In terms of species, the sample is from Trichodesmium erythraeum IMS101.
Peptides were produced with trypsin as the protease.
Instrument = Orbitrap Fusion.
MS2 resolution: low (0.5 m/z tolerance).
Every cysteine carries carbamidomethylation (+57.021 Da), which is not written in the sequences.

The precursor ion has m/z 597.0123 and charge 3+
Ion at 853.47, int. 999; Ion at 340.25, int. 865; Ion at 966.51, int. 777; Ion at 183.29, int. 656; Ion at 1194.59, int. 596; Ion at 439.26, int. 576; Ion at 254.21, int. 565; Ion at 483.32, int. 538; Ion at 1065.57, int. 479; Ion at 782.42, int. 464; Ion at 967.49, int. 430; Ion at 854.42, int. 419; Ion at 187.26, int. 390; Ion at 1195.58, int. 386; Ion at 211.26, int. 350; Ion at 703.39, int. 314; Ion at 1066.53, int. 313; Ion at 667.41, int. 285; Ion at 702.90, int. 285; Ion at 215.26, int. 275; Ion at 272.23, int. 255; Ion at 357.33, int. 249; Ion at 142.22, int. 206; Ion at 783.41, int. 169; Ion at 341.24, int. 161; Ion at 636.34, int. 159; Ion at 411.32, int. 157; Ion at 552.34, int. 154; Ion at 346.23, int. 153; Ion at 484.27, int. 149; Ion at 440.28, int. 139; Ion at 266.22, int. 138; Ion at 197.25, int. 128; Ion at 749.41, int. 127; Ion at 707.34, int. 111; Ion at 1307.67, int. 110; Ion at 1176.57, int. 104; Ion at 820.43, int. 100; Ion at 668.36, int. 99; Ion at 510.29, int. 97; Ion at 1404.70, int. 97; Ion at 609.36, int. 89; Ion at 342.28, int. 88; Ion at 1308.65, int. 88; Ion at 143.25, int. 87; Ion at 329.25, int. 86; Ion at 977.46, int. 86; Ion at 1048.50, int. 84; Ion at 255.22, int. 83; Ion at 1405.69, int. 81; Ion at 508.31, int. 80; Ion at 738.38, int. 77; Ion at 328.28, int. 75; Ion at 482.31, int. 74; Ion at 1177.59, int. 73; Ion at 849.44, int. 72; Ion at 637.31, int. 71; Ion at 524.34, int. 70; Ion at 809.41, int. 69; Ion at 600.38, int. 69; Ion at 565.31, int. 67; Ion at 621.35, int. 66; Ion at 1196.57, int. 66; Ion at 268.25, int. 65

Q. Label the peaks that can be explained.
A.
* 346.23 = y3
* 483.32 = y4
* 667.41 = y6
* 782.42 = y7
* 853.47 = y8
* 966.51 = y9
* 1065.57 = y10
* 1194.59 = y11
* 1307.67 = y12
* 1404.70 = y13
* 703.39 = y13^2
* 215.26 = b2
* 272.23 = b3
* 482.31 = b5
* 328.28 = y3-H2O
* 329.25 = y3-NH3
* 524.34 = y10-H2O^2
* 254.21 = b3-H2O
* 187.26 = a2
* 357.33 = a4
* 484.27 = y4+i
* 668.36 = y6+i
* 783.41 = y7+i
* 854.42 = y8+i
* 967.49 = y9+i
* 1066.53 = y10+i
* 1195.58 = y11+i
* 1308.65 = y12+i
* 1405.69 = y13+i

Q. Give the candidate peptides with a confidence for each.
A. ITGLPIEVIADAIHQAK - secure, 99%

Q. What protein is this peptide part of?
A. Polyribonucleotide nucleotidyltransferase (pnp, Q115K2), residues 521 to 537.

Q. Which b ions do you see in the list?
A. b2, b3 and b5.

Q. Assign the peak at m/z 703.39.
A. mz=703.39; ion=y13^2; description=the last 13 residues (PIEVIADAIHQAK), charge 2+

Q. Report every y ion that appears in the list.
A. y3, y4, y6, y7, y8, y9, y10, y11, y12 and y13.